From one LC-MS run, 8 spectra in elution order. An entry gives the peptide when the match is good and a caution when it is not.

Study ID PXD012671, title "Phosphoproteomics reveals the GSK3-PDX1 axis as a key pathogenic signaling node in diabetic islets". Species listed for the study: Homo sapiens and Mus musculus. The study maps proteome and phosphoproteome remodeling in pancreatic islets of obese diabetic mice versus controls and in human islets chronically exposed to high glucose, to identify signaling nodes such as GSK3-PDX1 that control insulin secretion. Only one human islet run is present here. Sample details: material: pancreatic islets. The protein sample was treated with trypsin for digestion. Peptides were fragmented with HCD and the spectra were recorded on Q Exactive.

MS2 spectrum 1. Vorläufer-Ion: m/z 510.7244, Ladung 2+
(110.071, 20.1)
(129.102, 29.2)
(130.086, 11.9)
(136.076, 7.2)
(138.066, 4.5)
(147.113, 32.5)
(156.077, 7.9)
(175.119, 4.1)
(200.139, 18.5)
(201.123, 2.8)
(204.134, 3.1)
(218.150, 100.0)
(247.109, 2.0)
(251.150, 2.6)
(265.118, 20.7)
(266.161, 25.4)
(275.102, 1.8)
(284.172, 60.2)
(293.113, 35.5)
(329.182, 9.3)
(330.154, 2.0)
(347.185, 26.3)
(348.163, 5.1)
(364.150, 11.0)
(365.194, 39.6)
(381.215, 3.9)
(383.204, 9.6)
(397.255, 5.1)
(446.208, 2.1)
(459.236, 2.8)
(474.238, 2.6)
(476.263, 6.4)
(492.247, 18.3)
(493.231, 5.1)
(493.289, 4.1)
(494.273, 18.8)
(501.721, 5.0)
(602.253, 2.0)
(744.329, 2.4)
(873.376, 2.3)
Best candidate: ESSC(+57.02)HSSVK (0.75); or FEM(+15.99)DTYAK (0.15)
Different peptides fit this precursor.
Annotated peaks, taking the likeliest candidate:
| m/z | ion |
|---|---|
| 110.071 | imm. H |
| 129.102 | y1-H2O |
| 130.086 | y1-NH3 |
| 147.113 | y1 |
| 446.208 | y8²⁺ |
| 501.721 | parent-H2O²⁺ |
| 873.376 | y8-H2O |

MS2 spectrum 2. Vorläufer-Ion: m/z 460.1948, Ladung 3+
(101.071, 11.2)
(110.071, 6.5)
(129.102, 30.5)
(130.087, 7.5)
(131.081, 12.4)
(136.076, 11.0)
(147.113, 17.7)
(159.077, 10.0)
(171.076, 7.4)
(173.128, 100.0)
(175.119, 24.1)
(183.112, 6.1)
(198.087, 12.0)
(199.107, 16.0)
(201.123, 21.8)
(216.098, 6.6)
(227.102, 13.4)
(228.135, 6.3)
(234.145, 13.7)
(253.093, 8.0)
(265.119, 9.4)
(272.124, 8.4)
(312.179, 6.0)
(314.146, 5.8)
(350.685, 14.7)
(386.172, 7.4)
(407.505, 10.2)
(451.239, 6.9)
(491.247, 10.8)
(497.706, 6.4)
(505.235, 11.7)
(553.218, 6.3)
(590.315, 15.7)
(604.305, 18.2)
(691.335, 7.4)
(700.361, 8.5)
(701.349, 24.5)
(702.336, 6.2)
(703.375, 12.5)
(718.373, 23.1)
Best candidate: ASPEYEENM(+15.99)HR (0.90)
Annotated peaks:
| m/z | ion |
|---|---|
| 110.071 | imm. H |
| 131.081 | a2 |
| 136.076 | imm. Y |
| 159.077 | b2 |
| 175.119 | y1 |
| 228.135 | a3 |
| 312.179 | y2 |
| 407.505 | y9³⁺ |
| 497.706 | y7²⁺ |
| 553.218 | y8-H2O²⁺ |

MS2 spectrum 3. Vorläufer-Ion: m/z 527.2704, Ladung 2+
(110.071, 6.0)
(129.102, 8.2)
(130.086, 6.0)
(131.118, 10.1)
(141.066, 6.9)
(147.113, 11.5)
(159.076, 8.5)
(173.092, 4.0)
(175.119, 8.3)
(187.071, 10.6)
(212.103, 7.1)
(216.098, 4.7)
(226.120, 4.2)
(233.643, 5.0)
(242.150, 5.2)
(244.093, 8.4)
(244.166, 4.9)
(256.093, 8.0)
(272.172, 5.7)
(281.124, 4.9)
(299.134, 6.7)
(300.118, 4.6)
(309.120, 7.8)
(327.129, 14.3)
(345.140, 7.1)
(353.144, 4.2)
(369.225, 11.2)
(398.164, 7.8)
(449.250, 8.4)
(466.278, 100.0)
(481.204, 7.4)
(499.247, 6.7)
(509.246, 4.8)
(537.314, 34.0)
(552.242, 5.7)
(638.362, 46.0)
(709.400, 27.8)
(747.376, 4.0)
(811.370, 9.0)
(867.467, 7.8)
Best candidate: ADGTATAPPPR (0.99)
Annotated peaks:
| m/z | ion |
|---|---|
| 159.076 | a2 |
| 173.092 | int(TA) |
| 175.119 | y1 |
| 187.071 | b2 |
| 216.098 | a3 |
| 244.093 | b3 |
| 272.172 | y2 |
| 327.129 | b4-H2O |
| 345.140 | b4 |
| 369.225 | y3 |
| 398.164 | b5-H2O |
| 449.250 | y4-NH3 |
| 466.278 | y4 |
| 537.314 | y5 |
| 638.362 | y6 |
| 709.400 | y7 |
| 867.467 | y9 |

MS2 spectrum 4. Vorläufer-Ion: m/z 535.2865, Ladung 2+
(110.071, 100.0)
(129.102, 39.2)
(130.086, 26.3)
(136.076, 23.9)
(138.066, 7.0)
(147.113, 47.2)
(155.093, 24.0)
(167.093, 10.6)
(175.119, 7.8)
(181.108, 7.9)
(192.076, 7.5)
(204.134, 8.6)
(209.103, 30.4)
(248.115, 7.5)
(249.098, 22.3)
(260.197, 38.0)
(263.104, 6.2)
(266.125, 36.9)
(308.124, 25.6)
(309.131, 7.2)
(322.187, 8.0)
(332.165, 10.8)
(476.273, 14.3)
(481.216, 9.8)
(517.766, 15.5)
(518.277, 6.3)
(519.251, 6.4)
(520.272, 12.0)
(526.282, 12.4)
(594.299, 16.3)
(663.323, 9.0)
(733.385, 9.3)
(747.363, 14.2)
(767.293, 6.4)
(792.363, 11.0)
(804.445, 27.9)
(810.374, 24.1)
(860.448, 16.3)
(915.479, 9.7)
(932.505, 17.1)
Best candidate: HQTNISELK (0.99)
Annotated peaks:
| m/z | ion |
|---|---|
| 110.071 | imm. H |
| 129.102 | y1-H2O |
| 130.086 | y1-NH3 |
| 147.113 | y1 |
| 248.115 | b2-H2O |
| 249.098 | b2-NH3 |
| 260.197 | y2 |
| 266.125 | b2 |
| 332.165 | b6-H2O²⁺ |
| 476.273 | y4 |
| 481.216 | b4 |
| 526.282 | parent-H2O²⁺ |
| 594.299 | b5 |
| 663.323 | b6-H2O |
| 792.363 | b7-H2O |
| 804.445 | y7 |
| 810.374 | b7 |
| 915.479 | y8-NH3 |
| 932.505 | y8 |
Likely also present: AHLLDNTER, charge 2, m/z 534.78; its peaks: y1 175.119, b2 209.103, b3 322.187, y4 519.251, y6 747.363, y7 860.448

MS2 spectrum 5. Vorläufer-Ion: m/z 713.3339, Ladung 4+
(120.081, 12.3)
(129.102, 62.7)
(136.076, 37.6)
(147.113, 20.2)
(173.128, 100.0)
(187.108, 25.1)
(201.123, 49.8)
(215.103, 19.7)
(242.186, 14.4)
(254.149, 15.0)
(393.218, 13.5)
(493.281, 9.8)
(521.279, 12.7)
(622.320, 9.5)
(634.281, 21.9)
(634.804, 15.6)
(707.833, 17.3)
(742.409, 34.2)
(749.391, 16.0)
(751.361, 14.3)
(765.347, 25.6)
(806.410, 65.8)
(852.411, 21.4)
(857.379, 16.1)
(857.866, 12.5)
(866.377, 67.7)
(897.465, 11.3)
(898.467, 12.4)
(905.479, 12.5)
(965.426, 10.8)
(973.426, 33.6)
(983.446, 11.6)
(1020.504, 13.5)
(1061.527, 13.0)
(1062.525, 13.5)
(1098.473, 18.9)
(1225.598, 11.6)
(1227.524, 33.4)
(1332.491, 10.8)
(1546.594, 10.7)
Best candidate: GTLKPDSTHSNEFDSDVDVGDLQM(+15.99)VK (0.90)
Annotated peaks:
| m/z | ion |
|---|---|
| 120.081 | imm. F |
| 129.102 | y1-H2O |
| 147.113 | y1 |
| 254.149 | b3-H2O |
| 393.218 | y3 |
| 521.279 | y4 |
| 707.833 | b13²⁺ |
| 742.409 | y7-CH4SO |
| 749.391 | y6 |
| 765.347 | b14²⁺ |
| 806.410 | y7 |
| 857.379 | b16-H2O²⁺ |
| 857.866 | b16-NH3²⁺ |
| 866.377 | b16²⁺ |
| 905.479 | y8 |
| 973.426 | b18²⁺ |
| 1020.504 | y9 |
Likely also present: SIEDMTEEAFQK, charge 2, m/z 714.32; its peaks: b2 201.123, y4 493.281, y5 622.320, y6 751.361, y7 852.411, y8 983.446, y9 1098.473, y10 1227.524

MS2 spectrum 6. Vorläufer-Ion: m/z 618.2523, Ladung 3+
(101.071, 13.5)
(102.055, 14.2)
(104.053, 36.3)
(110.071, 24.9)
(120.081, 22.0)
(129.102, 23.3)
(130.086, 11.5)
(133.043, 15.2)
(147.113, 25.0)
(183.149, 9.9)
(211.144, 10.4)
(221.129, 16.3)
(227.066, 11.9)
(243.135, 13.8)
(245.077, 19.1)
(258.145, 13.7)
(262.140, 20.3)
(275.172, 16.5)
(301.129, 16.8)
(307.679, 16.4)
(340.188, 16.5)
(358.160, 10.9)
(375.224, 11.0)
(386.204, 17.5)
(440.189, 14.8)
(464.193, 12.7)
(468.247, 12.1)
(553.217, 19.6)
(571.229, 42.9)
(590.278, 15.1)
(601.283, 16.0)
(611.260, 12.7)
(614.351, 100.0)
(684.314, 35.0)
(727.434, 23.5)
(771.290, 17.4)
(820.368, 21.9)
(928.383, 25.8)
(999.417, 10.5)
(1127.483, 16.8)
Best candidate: HYYFC(+57.02)MMTEAEQDK (0.99)
Annotated peaks:
| m/z | ion |
|---|---|
| 101.071 | imm. Q |
| 102.055 | imm. E |
| 104.053 | imm. M |
| 110.071 | imm. H |
| 120.081 | imm. F |
| 129.102 | y1-H2O |
| 130.086 | y1-NH3 |
| 133.043 | imm. C(cam) |
| 147.113 | y1 |
| 262.140 | y2 |
| 301.129 | b2 |
| 464.193 | b3 |
| 590.278 | y5 |
| 611.260 | b4 |
| 771.290 | b5 |
| 820.368 | y7 |
Likely also present: HSQSMIEDAQLPLEQK, charge 3, m/z 618.64; its peaks: y2 275.172, b4 440.189, b5 571.229, y5 614.351, b6 684.314, y6 727.434, b8 928.383, b9 999.417, b10 1127.483

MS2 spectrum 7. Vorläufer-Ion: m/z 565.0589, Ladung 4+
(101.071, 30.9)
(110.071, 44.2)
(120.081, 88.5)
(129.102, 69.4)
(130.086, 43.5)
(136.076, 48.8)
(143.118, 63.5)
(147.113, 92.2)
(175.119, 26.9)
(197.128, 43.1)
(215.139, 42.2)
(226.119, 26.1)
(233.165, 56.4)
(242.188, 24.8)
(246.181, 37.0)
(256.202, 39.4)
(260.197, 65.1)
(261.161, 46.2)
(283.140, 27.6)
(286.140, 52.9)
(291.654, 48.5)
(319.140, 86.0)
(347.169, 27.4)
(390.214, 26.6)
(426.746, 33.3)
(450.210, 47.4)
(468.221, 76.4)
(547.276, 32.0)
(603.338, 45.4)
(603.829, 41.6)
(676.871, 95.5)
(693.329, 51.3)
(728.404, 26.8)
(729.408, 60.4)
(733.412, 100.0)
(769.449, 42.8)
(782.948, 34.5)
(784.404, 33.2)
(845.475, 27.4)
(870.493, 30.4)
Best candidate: ASHTAPQVLFSHREPPLELK (0.90)
Annotated peaks:
| m/z | ion |
|---|---|
| 101.071 | imm. Q |
| 110.071 | imm. H |
| 120.081 | imm. F |
| 129.102 | y1-H2O |
| 130.086 | y1-NH3 |
| 147.113 | y1 |
| 226.119 | int(PQ) |
| 233.165 | int(LF-CO) |
| 242.188 | y2-H2O |
| 260.197 | y2 |
| 261.161 | int(LF) |
| 283.140 | b6²⁺ |
| 347.169 | b7²⁺ |
| 450.210 | b5-H2O |
| 468.221 | b5 |
| 603.338 | y10²⁺ |
| 676.871 | y11²⁺ |
| 693.329 | b7 |
| 733.412 | y12²⁺ |
| 782.948 | y13²⁺ |

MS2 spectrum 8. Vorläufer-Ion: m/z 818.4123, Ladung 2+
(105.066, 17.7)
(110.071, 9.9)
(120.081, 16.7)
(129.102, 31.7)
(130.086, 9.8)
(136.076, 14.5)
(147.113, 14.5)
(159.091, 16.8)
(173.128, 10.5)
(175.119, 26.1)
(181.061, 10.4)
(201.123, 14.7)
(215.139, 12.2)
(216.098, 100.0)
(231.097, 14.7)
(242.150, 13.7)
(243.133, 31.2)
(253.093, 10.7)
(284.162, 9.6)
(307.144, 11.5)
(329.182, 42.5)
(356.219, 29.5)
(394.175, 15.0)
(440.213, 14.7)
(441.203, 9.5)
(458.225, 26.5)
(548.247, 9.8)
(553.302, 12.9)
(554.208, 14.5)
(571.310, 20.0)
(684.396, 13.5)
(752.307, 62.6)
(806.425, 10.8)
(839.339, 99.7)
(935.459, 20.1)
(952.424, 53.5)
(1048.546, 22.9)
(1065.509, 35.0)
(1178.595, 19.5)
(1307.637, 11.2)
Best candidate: SQLELLISPTC(+57.02)SC(+57.02)K (0.99)
Annotated peaks:
| m/z | ion |
|---|---|
| 129.102 | y1-H2O |
| 130.086 | y1-NH3 |
| 147.113 | y1 |
| 173.128 | int(IS-CO) |
| 201.123 | int(IS) |
| 215.139 | int(LE-CO) |
| 216.098 | b2 |
| 242.150 | int(QL) |
| 243.133 | int(LE) |
| 307.144 | y2 |
| 329.182 | b3 |
| 356.219 | int(LEL) |
| 394.175 | y3 |
| 440.213 | b4-H2O |
| 441.203 | b4-NH3 |
| 458.225 | b4 |
| 553.302 | b5-H2O |
| 554.208 | y4 |
| 571.310 | b5 |
| 684.396 | b6 |
| 752.307 | y6 |
| 839.339 | y7 |
| 952.424 | y8 |
| 1065.509 | y9 |
| 1178.595 | y10 |
| 1307.637 | y11 |